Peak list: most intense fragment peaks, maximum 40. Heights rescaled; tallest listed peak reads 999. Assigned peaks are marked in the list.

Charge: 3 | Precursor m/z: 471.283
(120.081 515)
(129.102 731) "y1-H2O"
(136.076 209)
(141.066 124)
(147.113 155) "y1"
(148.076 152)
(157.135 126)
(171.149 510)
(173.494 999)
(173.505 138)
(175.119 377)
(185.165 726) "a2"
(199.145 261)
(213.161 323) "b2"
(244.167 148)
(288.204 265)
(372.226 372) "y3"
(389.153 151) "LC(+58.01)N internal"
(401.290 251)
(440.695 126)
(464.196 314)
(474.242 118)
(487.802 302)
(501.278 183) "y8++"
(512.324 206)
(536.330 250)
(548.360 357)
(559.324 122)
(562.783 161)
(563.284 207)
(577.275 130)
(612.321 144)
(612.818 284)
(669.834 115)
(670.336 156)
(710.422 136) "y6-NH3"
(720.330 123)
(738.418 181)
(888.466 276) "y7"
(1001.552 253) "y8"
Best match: LVVVLC(+58.01)NLKPQK
Chance of being right: 90%
Modified residues: carboxymethylation on C6
Formula: C64H114N16O17S
Calculated monoisotopic mass: 1410.8269 Da
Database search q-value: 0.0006
Protein match: Tyrosine--tRNA ligase, cytoplasmic (YARS1, P54577)
Protein positions: 419-430
Order taken from the database: L1-V2, C6-K9, P10-Q11

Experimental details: The sample analysed here came from Homo sapiens. Conditions of this sample: material: immortalized podocytes, streptavidin pulldown; treatment: BioID bait Cdc42; genotype: wild type. The sample was digested using trypsin. Measured on Orbitrap Fusion.